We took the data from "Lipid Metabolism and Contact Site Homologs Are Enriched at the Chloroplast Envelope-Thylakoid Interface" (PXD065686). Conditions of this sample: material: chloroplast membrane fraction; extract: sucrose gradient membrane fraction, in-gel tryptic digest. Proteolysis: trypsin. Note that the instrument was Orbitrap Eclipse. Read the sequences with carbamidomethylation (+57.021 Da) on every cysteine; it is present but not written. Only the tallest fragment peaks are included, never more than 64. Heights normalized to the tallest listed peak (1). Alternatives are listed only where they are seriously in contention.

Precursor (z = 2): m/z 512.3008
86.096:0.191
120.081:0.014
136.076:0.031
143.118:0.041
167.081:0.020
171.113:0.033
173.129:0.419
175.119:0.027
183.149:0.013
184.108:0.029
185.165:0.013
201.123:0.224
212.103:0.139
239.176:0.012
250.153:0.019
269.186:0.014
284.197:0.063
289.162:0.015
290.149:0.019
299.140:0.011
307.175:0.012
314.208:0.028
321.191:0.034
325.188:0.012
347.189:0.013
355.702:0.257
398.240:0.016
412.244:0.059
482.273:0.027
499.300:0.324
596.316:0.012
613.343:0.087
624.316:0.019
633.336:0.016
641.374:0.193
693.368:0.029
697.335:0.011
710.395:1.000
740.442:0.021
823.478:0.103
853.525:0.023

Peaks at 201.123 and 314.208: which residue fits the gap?
Measured gap 113.085 versus residue mass 113.084: a match to leucine or isoleucine (L/I).

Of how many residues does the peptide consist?
9 residues in total.

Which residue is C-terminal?
It is arginine (R).

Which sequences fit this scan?
1. SIIPNPINR - 0.99

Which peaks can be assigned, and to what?
175.119 (y1), 289.162 (y2), 499.300 (y4), 250.153 (y4++), 613.343 (y5), 307.175 (y5++), 710.395 (y6), 355.702 (y6++), 823.478 (y7), 412.244 (y7++), 201.123 (b2), 314.208 (b3), 482.273 (y4-NH3), 596.316 (y5-NH3), 693.368 (y6-NH3), 347.189 (y6-NH3++), 173.129 (a2), 184.108 (int PN-CO), 212.103 (int PN), 325.188 (int IPN), 86.096 (L/I immonium)
Probably mixed in: AVLVPALQGR, charge 2, m/z 512.32; its peaks: 171.113 (b2), 284.197 (b3), 641.374 (y6), 740.442 (y7), 853.525 (y8)